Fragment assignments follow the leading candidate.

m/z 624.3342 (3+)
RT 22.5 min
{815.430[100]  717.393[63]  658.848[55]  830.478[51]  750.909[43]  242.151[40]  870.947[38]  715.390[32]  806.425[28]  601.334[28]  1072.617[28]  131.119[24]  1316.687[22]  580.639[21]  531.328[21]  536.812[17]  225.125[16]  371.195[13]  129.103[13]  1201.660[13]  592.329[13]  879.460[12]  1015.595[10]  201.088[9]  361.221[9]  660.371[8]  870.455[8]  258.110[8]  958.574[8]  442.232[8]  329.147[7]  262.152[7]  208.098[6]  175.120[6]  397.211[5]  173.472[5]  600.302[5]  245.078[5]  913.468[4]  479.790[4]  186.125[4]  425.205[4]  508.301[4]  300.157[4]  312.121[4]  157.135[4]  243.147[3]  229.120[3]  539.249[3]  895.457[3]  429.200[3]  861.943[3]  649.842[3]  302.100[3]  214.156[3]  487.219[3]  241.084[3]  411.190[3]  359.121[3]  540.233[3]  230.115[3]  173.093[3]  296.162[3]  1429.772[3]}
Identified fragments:
- internal EA-CO, 173.093
- y1, 175.120
- internal GK, 186.125
- internal EA, 201.088
- a2, 214.156
- b2-NH3, 225.125
- internal ID, 229.120
- internal QE-CO, 230.115
- b2, 242.151
- internal GGK, 243.147
- internal DE, 245.078
- internal QE, 258.110
- y2, 262.152
- internal AID, 300.157
- internal DEG, 302.100
- internal QEA, 329.147
- internal DEGG, 359.121
- y3, 361.221
- b3, 371.195
- b4-NH3, 425.205
- internal EAID, 429.200
- b4, 442.232
- y9²⁺, 479.790
- y10²⁺, 508.301
- y5, 531.328
- y11²⁺, 536.812
- y12-H2O²⁺, 592.329
- y12²⁺, 601.334
- y13-H2O²⁺, 649.842
- y13²⁺, 658.848
- y6, 660.371
- y14²⁺, 715.390
- y7, 717.393
- y15²⁺, 750.909
- y16-H2O²⁺, 806.425
- y16²⁺, 815.430
- y8, 830.478
- y17-H2O²⁺, 870.455
- y17-NH3²⁺, 870.947
- y17²⁺, 879.460
- y9, 958.574
- y10, 1015.595
- y11, 1072.617
- y12, 1201.660
- y13, 1316.687
- y14, 1429.772
Sequence: IQEAIDEGGKLGEGIVSR (99%)
Elemental formula: C79H135N23O29
Monoisotopic mass: 1869.9796 Da
Share of listed intensity explained: 87%
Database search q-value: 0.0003
Source protein: ATP synthase subunit b (atpF, A0A2C9CAF7)
Location: 83-100
Organism: Kuenenia stuttgartiensis
Residues whose order the peaks leave open: G14-I15

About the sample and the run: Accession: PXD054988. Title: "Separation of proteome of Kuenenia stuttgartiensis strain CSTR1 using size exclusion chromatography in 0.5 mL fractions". The material is from Candidatus Kuenenia stuttgartensis. Sample conditions: run type: fraction series; strain: CSTR1; material: cell extract; extract: size exclusion fraction F3 (0.5 mL); fraction: F3. Protease: trypsin. Instrument used: Orbitrap Fusion. Fragmentation used: HCD.